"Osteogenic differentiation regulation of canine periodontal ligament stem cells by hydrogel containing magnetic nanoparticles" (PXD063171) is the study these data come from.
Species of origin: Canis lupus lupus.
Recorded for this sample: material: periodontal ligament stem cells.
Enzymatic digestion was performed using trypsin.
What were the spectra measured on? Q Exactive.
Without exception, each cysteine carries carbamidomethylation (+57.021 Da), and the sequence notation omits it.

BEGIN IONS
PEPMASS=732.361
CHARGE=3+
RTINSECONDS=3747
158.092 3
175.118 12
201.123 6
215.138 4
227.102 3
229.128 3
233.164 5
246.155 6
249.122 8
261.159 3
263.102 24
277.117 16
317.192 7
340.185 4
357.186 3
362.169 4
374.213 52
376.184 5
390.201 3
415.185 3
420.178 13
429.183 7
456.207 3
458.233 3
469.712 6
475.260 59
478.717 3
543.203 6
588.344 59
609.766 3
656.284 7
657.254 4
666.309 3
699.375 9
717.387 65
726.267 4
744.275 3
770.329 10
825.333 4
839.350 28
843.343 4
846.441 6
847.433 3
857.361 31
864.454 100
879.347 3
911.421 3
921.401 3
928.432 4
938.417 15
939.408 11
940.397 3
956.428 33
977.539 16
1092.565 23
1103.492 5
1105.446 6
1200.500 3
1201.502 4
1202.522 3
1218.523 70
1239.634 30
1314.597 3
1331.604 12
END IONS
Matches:
1) LPESGGDNSVFDIFELTGAAR: 98%
Modified residues: none
Monoisotopic mass: 2194.0542 Da
Backbone bonds with an ion: 15 of 20
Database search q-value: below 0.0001
Precursor neutral mass: 2194.061 Da
Residues the ladder does not order: L1-E3, S4-D7
Peak labels: 864.45 y8 | 1218.52 b12 | 717.39 y7 | 475.26 y5 | 588.34 y6 | 374.21 y4 | 956.43 b10 | 857.36 b9 | 1239.63 y11 | 839.35 b9-H2O | 263.10 int(FD) | 1092.57 y10 | 277.12 int(FE) | 977.54 y9 | 938.42 b10-H2O | 1331.60 b13 | 175.12 y1 | 939.41 b10-NH3 | 770.33 b8 | 699.38 y7-H2O | 249.12 int(FE-CO) | 317.19 y3 | 656.28 b7 | 246.16 y2 | 846.44 y8-H2O | 543.20 int(PESGGD) | 1103.49 b11 | 376.18 int(FDI) | 233.16 int(IF-CO) | 928.43 a10 | 340.19 b3 | 362.17 int(VFD) | 1201.50 b12-NH3 | 215.14 int(LT) | 390.20 int(IFE) | 847.43 y8-NH3 | 229.13 y2-NH3 | 261.16 int(IF) | 458.23 y5-NH3 | 357.19 y4-NH3 | 227.10 int(PE) | 158.09 y1-NH3